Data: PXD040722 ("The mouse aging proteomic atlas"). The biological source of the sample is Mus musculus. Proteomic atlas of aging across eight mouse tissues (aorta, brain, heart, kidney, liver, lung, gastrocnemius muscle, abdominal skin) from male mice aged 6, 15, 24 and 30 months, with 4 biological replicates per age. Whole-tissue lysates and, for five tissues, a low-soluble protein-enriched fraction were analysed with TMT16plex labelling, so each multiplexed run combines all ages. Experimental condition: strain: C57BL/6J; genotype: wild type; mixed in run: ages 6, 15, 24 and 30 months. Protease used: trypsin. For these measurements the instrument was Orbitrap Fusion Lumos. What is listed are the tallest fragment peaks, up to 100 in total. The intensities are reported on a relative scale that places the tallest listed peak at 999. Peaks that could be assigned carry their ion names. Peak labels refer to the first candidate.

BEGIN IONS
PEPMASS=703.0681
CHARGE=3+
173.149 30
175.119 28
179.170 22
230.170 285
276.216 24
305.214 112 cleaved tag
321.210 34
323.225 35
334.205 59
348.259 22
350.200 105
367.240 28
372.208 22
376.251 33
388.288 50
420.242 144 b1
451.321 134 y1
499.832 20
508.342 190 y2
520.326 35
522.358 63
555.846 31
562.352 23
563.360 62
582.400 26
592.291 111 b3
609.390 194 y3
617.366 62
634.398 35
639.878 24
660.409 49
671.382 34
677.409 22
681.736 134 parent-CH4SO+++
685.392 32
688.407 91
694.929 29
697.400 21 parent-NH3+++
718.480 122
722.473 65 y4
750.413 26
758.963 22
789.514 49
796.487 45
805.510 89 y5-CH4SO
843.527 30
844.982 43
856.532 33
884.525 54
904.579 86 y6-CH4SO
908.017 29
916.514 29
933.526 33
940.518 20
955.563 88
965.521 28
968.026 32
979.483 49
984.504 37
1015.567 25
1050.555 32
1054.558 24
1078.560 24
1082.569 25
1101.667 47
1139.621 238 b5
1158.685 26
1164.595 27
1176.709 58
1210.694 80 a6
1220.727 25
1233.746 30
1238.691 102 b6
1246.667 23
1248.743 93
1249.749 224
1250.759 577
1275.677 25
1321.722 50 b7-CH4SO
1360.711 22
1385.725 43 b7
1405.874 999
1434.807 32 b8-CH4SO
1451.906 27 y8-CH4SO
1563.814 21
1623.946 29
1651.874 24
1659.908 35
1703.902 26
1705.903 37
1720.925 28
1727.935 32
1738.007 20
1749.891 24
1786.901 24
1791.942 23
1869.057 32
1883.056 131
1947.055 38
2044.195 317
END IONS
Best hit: (+304.21)-DGDK(+304.21)DVM(+15.99)ITGK(+304.21)
Probability: 99%
Not ruled out: nothing close
Formula: C72[13C]21H158N16[15N]6O29S | Calculated monoisotopic mass: 2106.1812 Da | Mass error: +0.6 ppm | Matched intensity: 26% | Measured neutral mass: 2106.182 Da